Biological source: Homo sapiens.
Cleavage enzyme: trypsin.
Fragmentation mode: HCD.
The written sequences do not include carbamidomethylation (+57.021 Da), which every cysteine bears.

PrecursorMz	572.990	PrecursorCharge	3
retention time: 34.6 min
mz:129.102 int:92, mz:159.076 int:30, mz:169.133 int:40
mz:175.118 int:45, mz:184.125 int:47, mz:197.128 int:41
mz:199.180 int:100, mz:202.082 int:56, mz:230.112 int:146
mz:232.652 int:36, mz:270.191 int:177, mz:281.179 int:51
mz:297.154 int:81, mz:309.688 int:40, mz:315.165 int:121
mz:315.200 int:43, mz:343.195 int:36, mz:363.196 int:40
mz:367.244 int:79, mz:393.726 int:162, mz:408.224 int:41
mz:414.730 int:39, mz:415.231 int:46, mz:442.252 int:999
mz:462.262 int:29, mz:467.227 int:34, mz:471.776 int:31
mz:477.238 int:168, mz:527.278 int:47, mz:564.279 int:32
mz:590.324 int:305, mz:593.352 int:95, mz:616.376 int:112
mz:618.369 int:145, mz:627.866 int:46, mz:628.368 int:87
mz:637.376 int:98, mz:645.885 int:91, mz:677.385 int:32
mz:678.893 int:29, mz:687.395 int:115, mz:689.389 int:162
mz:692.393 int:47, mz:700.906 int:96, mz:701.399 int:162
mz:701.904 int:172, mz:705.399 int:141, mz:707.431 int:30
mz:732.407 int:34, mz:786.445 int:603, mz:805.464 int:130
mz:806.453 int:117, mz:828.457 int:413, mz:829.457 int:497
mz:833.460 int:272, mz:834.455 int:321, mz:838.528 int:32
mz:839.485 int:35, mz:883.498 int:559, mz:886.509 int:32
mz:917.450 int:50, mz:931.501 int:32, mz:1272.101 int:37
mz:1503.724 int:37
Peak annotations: 169.133 (internal-PV-CO) | 175.118 (y1) | 184.125 (b3++) | 197.128 (internal-PV) | 232.652 (b4++) | 270.191 (b2) | 281.179 (b5++) | 309.688 (b6++) | 363.196 (y3) | 367.244 (b3) | 393.726 (y7++) | 408.224 (b8-H2O++) | 442.252 (y8++) | 467.227 (internal-PPGSQ) | 477.238 (y4) | 564.279 (internal-PPPGSQ) | 590.324 (y5) | 618.369 (b6) | 677.385 (b13++) | 687.395 (b7-H2O) | 689.389 (y6) | 705.399 (b7) | 786.445 (y7) | 805.464 (a8) | 833.460 (b8) | 883.498 (y8)
Candidate peptides:
* RIPPPGSQPPVLNTSR via the M+1 peak (fairly confident)
Modifications: none; Chemical formula: C75H126N24O22; Intensity explained: 56%; Protein match: Protein PRRC2B (PRRC2B, Q5JSZ5); Residues: 2111-2126; Observed mass: 1715.948 Da (M+1 peak)